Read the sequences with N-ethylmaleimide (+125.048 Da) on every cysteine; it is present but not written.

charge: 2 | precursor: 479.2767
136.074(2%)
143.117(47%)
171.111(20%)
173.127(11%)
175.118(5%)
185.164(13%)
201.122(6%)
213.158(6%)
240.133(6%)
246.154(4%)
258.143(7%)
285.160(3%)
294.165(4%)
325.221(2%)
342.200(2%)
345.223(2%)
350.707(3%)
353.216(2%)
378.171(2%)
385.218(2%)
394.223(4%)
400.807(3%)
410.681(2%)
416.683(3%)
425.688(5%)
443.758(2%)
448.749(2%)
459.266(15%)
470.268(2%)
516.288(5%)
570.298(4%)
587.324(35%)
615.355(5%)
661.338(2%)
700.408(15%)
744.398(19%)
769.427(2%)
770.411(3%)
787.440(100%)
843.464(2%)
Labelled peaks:
175.12 → y1
246.15 → y2
345.22 → y3
459.27 → y4
587.32 → y5
294.17 → y5(2+)
700.41 → y6
350.71 → y6(2+)
787.44 → y7
394.22 → y7(2+)
443.76 → y8(2+)
171.11 → b2
258.14 → b3
570.30 → y5-NH3
769.43 → y7-H2O
770.41 → y7-NH3
385.22 → y7-H2O(2+)
240.13 → b3-H2O
353.22 → b4-H2O
143.12 → a2
470.27 → precursor-H2O(2+)
173.13 → internal-SL-CO
201.12 → internal-SL
Best candidate: AVSLQNVAR
Assignment confidence: secure, 99%
Mods: none
Molecular formula: C40H72N14O13
Share of listed intensity explained: 80%
Cleavages seen: 8 of 8
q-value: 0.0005
Observed mass: 956.539 Da
Residues the ladder does not order: none
Likely co-fragmented peptide: LVEVNGAVR (2+), giving b2 213.16, b3 342.20, y5 516.29, y6 615.36, y7 744.40, y8 843.46

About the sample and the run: Species in the dataset: Yarrowia lipolytica and Rhodotorula toruloides. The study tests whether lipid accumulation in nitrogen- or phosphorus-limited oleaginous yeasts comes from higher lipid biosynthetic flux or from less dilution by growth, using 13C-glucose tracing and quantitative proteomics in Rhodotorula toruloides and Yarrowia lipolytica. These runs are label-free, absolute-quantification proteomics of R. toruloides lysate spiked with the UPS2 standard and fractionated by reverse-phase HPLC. Experimental condition: strain: IFO0880; material: cells; method: label-free data-dependent acquisition, Orbitrap Fusion Lumos. The protein sample was treated with trypsin for digestion. The fragments were produced by HCD.